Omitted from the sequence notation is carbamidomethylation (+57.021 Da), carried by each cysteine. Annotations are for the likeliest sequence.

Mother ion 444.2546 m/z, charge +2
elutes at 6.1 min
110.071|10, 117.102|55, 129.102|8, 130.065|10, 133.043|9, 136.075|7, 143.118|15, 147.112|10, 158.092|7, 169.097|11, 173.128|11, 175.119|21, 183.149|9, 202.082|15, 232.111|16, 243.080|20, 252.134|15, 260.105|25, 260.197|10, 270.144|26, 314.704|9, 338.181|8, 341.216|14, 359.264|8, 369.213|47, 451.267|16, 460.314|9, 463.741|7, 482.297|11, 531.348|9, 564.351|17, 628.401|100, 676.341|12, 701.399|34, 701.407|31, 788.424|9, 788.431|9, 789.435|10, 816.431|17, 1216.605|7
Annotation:
y1 +K 147.11
y2 +I 260.20
y3 +V 359.26
y4 +T 460.31
y5 +A 531.35
y6 +P 628.40
y6^2 314.70
y7 +C 788.43
b2 +VC 260.11
y1-H2O 129.10
a2 232.11
internal-PAT-H2O 252.13
internal-PAT 270.14
internal-PATV 369.21
internal-PATVI 482.30
Imm-C(cam) 133.04
Top hit: VCPATVIK
Conf.: 99%
PTMs: only the fixed ones
Chemical formula: C39H70N10O11S
Monoisotopic mass: 886.4946 Da
Error: +0.0 ppm
Bond coverage: 7 of 7
Precursor neutral mass: 886.495 Da
Residues the ladder does not order: none
Likely also present: ISNAQDHLLYR (3+, m/z 443.90): y1 175.12, y2 338.18, y3 451.27, y4 564.35, y5 701.41, y6 816.43, y10 1216.61

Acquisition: The digesting enzyme was trypsin. Mass spectrometer: Orbitrap Fusion Lumos.